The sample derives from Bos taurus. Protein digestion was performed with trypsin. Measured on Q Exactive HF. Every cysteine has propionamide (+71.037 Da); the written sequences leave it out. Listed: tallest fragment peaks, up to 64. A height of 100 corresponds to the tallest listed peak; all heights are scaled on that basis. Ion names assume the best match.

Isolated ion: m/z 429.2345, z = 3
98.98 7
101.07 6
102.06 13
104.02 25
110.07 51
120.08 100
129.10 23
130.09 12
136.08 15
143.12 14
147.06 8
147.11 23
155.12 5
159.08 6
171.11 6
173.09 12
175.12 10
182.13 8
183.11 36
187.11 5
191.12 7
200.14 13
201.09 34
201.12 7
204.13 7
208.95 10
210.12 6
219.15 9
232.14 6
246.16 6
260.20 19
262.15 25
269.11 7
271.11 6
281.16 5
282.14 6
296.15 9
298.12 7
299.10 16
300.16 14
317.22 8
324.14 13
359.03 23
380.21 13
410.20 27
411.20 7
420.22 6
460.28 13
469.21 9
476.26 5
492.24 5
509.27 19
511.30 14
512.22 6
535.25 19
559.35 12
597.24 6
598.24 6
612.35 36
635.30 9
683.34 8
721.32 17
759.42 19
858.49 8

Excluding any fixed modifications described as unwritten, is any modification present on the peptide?
No, none to report.

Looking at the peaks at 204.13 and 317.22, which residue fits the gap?
For a gap of 113.09, the match is leucine or isoleucine (L/I), with residue mass 113.08.

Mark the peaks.
y1+ +K 147.11; y2+ +G 204.13; y3+ +L 317.22; y5+ +GH 511.30; y6+ +T 612.35; y7+ +F 759.42; y7++ 380.21; y8+ +V 858.49; y1-H2O+ 129.10; y1-NH3+ 130.09; y2-NH3+ 187.11; b2-H2O+ 210.12; b3-H2O+ 281.16; b3-NH3+ 282.14; b4-H2O+ 410.20; b5-H2O+ 509.27; a1+ 101.07; a2+ 200.14; internal VA-CO 143.12; internal TG 159.08; internal VA 171.11; internal AE-CO 173.09; internal AE 201.09; internal VAE 300.16; immonium E 102.06; immonium H 110.07; immonium F 120.08

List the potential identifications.
  QVAEVFTGHLGK | 0.99

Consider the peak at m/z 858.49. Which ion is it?
Peak at m/z 858.49, assigned y8+: the last 8 residues (VFTGHLGK), charge 1+.

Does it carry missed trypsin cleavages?
The peptide contains none.